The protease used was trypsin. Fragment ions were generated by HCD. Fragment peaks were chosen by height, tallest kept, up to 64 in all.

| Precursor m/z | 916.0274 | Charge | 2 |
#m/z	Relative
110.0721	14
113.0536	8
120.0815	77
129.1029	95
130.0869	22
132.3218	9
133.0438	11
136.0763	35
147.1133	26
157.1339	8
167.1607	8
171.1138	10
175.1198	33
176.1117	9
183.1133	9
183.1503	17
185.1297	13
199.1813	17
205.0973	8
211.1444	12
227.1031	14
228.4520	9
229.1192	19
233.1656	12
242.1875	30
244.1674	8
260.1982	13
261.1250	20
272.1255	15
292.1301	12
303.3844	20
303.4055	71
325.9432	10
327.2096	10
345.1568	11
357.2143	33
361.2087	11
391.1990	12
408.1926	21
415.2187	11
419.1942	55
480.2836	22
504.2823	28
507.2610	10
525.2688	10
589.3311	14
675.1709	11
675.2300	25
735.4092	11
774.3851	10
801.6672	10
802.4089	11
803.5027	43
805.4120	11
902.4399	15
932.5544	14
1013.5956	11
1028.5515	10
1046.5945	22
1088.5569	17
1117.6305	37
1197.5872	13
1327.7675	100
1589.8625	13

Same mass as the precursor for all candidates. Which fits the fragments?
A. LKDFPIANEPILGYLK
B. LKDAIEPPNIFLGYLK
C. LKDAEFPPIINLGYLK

A. Ion types: b and y; matched: 13 for A, 6 for B and 6 for C.

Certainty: near certain
Fragment assignments:
y(1) +K 147.1133
y(2) +L 260.1982
y(4) +GY 480.2836
y(7) +PIL 803.5027
y(8) +E 932.5544
y(9) +N 1046.5945
y(10) +A 1117.6305
y(12) +PI 1327.7675
y(14) +DF 1589.8625
b(2) +LK 242.1875
b(3) +D 357.2143
b(4) +F 504.2823
b(9) 1028.5515
y(1)-18 129.1029
y(1)-17 130.0869
int KDF 391.1990
int PIANE 525.2688
immonium F 120.0815
immonium Y 136.0763